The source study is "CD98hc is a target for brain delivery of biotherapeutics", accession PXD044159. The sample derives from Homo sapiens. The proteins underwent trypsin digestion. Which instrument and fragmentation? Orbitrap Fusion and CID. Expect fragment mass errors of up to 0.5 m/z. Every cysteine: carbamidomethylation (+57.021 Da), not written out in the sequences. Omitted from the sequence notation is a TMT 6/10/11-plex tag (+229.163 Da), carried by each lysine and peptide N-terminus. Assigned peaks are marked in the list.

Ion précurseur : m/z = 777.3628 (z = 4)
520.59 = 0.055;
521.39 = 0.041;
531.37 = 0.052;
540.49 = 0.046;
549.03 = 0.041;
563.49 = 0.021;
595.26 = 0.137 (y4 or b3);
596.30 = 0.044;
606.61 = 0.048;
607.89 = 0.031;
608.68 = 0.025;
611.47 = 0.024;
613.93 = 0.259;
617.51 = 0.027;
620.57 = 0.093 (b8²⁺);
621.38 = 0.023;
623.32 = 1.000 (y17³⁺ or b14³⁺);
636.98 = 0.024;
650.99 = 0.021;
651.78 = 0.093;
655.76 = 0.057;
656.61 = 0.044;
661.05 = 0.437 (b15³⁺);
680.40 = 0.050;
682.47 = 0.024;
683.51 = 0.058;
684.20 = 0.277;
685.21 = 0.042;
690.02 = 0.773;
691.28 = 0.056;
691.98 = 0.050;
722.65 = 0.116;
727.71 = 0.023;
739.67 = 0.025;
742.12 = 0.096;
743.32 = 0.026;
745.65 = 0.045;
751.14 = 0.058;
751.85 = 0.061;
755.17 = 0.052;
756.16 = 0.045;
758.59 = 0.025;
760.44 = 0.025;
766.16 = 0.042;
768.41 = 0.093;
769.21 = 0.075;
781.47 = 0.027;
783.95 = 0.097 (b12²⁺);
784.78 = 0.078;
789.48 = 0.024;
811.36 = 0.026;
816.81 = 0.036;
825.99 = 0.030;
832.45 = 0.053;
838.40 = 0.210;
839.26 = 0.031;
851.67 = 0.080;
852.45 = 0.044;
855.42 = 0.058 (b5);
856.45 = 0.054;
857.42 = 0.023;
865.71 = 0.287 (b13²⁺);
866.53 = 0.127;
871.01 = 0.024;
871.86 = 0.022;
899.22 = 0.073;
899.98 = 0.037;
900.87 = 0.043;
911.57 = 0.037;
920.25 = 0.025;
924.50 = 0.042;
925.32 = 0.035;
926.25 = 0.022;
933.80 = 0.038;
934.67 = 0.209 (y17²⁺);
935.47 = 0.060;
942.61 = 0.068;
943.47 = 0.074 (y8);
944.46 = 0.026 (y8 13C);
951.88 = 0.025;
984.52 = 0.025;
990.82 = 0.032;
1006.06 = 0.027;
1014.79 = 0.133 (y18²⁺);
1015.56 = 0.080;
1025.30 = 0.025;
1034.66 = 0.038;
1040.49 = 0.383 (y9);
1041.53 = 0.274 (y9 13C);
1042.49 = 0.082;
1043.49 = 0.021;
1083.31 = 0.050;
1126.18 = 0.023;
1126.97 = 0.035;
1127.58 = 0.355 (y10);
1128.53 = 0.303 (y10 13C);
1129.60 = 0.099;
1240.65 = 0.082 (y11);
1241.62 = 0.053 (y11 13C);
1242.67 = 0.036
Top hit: SYDFISHCAAQGYHISPSSSSLFCR (confidence 0.99)
Mods: only the fixed ones
Elemental formula: C133[13C]4H201N36[15N]O42S2
Precursor error: -1.8 ppm
Intensity explained: 44%
Source protein: Laminin subunit alpha-5 (LAMA5, O15230)
Protein positions: 1397-1421
Taxon: Homo sapiens
Neutral mass: 3105.422 Da